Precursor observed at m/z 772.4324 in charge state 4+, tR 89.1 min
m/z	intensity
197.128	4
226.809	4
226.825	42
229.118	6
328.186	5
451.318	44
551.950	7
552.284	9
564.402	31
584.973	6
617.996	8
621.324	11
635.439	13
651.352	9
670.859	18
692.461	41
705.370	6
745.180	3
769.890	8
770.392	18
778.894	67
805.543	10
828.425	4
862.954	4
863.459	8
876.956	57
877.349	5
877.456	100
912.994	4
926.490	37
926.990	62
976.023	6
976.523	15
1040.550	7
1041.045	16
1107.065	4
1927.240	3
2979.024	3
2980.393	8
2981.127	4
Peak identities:
- 197.128: internal PV
- 229.118: internal VE
- 328.186: internal VVE
- 451.318: y1
- 564.402: y2
- 621.324: b9(2+)
- 635.439: y3
- 670.859: b10(2+)
- 692.461: y4
- 705.370: b11-H2O(2+)
- 769.890: b12-H2O(2+)
- 778.894: b12(2+)
- 805.543: y5
- 876.956: b14(2+)
- 877.456: b14(2+) iso1
- 926.490: b15(2+)
- 926.990: b15(2+) iso1
- 976.023: b16(2+)
- 976.523: b6
- 1040.550: b17(2+)
- 1041.045: b17(2+) iso1
Possible peptides:
- (+304.21)-EETLAQHGAVSEPVVVEMAIGALK(+304.21), almost certain, 99%
Mods: a TMTpro tag on the N-terminus and a TMTpro tag on K24 | Chemical formula: C124[13C]14H230N30[15N]4O42S | Theoretical neutral mass: 3085.6979 Da | Bonds covered: 13 of 23 | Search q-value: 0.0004 | Precursor neutral mass: 3085.700 Da

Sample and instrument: Proteolytic enzyme: trypsin. Instrument: Orbitrap Fusion Lumos.